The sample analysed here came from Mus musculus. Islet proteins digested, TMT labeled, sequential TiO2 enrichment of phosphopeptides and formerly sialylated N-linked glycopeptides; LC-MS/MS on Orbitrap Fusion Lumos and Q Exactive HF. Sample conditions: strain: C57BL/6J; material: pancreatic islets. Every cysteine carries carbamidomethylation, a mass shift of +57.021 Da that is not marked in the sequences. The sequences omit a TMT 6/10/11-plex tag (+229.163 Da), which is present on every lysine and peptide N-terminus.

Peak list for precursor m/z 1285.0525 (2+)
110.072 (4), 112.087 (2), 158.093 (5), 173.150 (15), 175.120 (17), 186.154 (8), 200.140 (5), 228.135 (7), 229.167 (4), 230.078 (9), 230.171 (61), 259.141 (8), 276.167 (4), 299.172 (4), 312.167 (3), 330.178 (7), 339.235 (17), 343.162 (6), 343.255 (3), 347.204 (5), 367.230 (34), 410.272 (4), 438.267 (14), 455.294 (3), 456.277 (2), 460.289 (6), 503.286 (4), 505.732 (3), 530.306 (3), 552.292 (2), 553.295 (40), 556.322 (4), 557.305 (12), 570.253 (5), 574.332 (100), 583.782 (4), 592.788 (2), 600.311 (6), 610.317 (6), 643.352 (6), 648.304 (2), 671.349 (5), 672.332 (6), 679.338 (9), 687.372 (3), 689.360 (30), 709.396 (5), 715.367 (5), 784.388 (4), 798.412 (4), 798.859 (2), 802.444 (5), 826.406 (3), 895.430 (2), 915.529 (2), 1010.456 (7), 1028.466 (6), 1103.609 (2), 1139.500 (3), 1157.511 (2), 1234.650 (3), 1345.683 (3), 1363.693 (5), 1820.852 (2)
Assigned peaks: 175.120 y_1 | 276.167 y_2 | 347.204 y_3 | 460.289 y_4 | 574.332 y_5 | 689.360 y_6 | 802.444 y_7 | 915.529 y_8 | 1103.609 y_10 | 1234.650 y_11 | 1363.693 y_12 | 367.230 b_1 | 438.267 b_2 | 553.295 b_3 | 610.317 b_4 | 158.093 y_1-NH3 | 259.141 y_2-NH3 | 330.178 y_3-NH3 | 556.322 y_5-H2O | 557.305 y_5-NH3 | 671.349 y_6-H2O | 672.332 y_6-NH3 | 1345.683 y_12-H2O | 679.338 b_5-H3PO4 | 826.406 b_6-H3PO4 | 339.235 a_1 | 410.272 a_2 | 200.140 internal NL-CO | 228.135 internal NL | 230.078 internal DN | 299.172 internal NLA | 343.162 internal LDN | 110.072 H immonium | 112.087 R-NH3 immonium | 230.171 tag ion
Top hit: HADGS[Phospho]FS[Phospho]DEMSTILDNLATR
Estimated probability: 85%
Alternative assignments: HADGS[Phospho]FSDEMS[Phospho]TILDNLATR, probability 5%
Modifications: phosphorylation on S5 and phosphorylation on S7; Calculated monoisotopic mass: 2568.0808 Da; Mass error: +3.8 ppm; Cleavages seen: 15 of 19; Protein match: Pro-glucagon (Gcg, P55095); Protein's organism: Mus musculus; Measured neutral mass: 2568.090 Da